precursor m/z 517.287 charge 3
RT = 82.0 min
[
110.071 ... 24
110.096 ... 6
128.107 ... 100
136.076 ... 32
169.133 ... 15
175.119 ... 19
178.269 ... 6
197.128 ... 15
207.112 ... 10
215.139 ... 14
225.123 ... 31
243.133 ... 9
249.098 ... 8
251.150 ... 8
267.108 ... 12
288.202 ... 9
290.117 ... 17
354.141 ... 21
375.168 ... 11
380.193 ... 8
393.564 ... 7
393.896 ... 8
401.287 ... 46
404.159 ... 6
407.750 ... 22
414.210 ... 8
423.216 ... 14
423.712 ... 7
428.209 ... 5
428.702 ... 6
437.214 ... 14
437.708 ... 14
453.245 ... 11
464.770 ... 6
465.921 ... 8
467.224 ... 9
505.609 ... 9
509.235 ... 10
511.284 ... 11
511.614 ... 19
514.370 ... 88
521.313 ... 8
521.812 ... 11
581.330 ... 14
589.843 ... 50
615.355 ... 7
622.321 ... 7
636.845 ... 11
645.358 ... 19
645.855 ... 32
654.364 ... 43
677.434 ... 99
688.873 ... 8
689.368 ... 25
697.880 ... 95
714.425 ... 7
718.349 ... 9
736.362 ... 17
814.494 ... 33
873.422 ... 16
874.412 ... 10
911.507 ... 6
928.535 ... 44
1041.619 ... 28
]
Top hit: [+42.0106]-LSEHLNHYILLR
Assignment confidence: 0.85
Next best: none of these (0.15)
Chemical formula: C71H112N20O19
Backbone bonds with an ion: 11 of 11
Organism: Saccharomyces cerevisiae
Measured neutral mass: 1548.839 Da
Annotation: {"110.071": "imm H", "128.107": "a1", "136.076": "imm Y", "175.119": "y1", "215.139": "a2", "225.123": "b2-H2O", "243.133": "b2", "249.098": "EH-H2O internal", "251.150": "HL internal", "267.108": "EH internal", "288.202": "y2", "354.141": "SEH internal", "380.193": "EHL internal", "393.564": "y9+++", "393.896": "y9+++ isotope", "401.287": "y3", "407.750": "y6++", "414.210": "HYI internal", "428.209": "b7-H2O++", "428.702": "b7-NH3++", "437.214": "b7++", "464.770": "y7++", "467.224": "SEHL internal", "509.235": "b4", "511.284": "prec-H2O+++", "511.614": "prec-NH3+++", "514.370": "y4", "521.313": "y8++", "581.330": "y9-NH3++", "589.843": "y9++", "622.321": "b5", "645.358": "y10-H2O++", "645.855": "y10-NH3++", "654.364": "y10++", "677.434": "y5", "688.873": "y11-H2O++", "689.368": "y11-NH3++", "697.880": "y11++", "718.349": "b6-H2O", "736.362": "b6", "814.494": "y6", "873.422": "b7", "911.507": "y7-NH3", "928.535": "y7", "1041.619": "y8"}

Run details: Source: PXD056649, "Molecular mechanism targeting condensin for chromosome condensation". The sample material stems from Saccharomyces cerevisiae. Sample conditions: material: recombinant Sgo1 (350-590) with Ycg1 (6-932, delta 499-555)-Brn1 (384-529); treatment: BS3 crosslinking; extract: gel band, trypsin digest. Digest: trypsin. Acquired on Orbitrap Fusion Lumos.